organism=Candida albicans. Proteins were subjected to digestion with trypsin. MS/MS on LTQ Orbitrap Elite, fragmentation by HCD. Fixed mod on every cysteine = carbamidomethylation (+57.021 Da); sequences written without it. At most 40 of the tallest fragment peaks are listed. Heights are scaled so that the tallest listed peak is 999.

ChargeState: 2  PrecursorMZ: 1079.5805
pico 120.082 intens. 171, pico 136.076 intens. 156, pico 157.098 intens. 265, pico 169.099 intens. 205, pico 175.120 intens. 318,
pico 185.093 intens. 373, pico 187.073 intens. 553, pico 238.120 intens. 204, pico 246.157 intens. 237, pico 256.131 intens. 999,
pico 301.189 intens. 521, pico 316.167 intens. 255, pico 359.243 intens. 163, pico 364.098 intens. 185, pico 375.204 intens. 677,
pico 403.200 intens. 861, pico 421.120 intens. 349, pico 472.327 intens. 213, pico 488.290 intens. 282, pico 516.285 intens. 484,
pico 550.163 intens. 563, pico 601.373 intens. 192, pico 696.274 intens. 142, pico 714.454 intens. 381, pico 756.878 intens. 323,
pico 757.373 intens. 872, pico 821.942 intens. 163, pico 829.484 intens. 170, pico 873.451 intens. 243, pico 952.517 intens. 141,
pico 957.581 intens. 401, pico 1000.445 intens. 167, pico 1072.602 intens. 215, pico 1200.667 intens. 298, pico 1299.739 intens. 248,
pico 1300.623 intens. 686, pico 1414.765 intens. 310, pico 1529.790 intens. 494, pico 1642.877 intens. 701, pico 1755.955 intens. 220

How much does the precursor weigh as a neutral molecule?
Multiplying (m/z − 1.00728) by 2 gives a neutral mass of 2157.146 Da.

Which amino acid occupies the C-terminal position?
Arginine, written R.

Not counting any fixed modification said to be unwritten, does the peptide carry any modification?
Modifications to report: none.

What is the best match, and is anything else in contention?
1) SPAFILDDVQDKDIEIIAR, probability 99%

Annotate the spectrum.
mz,ion
120.082,immonium F
157.098,a2
169.099,PA internal
175.120,y1
185.093,b2
238.120,b3-H2O
246.157,y2
256.131,b3
316.167,PAF internal
359.243,y3
375.204,a4
403.200,b4
472.327,y4
488.290,a5
516.285,b5
601.373,y5
714.454,y6
756.878,y13-NH3^2
821.942,y14^2
829.484,y7
957.581,y8
1072.602,y9
1200.667,y10
1299.739,y11
1414.765,y12
1529.790,y13
1642.877,y14
1755.955,y15